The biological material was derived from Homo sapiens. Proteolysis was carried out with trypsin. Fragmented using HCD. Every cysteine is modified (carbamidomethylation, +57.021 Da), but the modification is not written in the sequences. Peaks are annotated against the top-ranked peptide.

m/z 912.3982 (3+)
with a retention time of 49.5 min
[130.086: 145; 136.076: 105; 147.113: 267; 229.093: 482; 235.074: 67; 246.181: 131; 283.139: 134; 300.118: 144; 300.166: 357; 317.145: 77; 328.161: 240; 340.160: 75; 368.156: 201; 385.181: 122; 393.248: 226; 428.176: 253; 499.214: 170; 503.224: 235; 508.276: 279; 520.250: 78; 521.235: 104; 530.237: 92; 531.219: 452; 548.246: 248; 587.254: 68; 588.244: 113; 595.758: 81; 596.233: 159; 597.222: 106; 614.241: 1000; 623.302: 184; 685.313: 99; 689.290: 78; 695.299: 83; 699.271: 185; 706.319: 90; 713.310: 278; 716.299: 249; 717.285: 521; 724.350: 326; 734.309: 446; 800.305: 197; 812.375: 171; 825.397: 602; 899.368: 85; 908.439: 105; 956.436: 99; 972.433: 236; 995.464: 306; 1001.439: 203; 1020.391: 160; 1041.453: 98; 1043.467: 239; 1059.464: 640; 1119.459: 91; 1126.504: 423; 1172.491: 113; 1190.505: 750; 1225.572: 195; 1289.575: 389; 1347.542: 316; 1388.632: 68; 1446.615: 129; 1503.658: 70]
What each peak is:
- y1 +K, 147.11
- y2 +V, 246.18
- y3 +F, 393.25
- y4 +D, 508.28
- y5 +D, 623.30
- y6 +T, 724.35
- y7 +T, 825.40
- y8 +M[+15.9949], 972.43
- y9 +S, 1059.46
- y9(2+), 530.24
- y10 +M, 1190.51
- y10(2+), 595.76
- y11 +V, 1289.58
- y12 +V, 1388.63
- y13 +D, 1503.66
- y18(2+), 1001.44
- b3 +GGN, 229.09
- b4 +V, 328.16
- b5 +G, 385.18
- b6 +Y, 548.25
- b8 +GE, 734.31
- b14, 1347.54
- b15 +V, 1446.62
- y1-NH3, 130.09
- y8-CH4SO, 908.44
- y9-CH4SO, 995.46
- y9-H2O, 1041.45
- y9-H2O(2+), 521.24
- y10-CH4SO, 1126.50
- y10-H2O, 1172.49
- y11-CH4SO, 1225.57
- b5-NH3, 368.16
- b6-NH3, 531.22
- b7-H2O, 587.25
- b7-NH3, 588.24
- b8-H2O, 716.30
- b8-NH3, 717.29
- a4, 300.17
- a6, 520.25
- a8, 706.32
- int SM[+15.9949], 235.07
- int PSD, 300.12
- int PSDQ, 428.18
- int PSDQA, 499.21
- int PSDQAD, 614.24
- Imm-Y, 136.08
Top candidate: GGNVGYGEPSDQADVVMSM[+15.9949]TTDDFVK (prob. 0.95)
Chemical formula: C114H175N29O45S2; Theoretical neutral mass: 2734.1738 Da; Order not shown by the fragments: G1-N3, G7-E8, P9-A13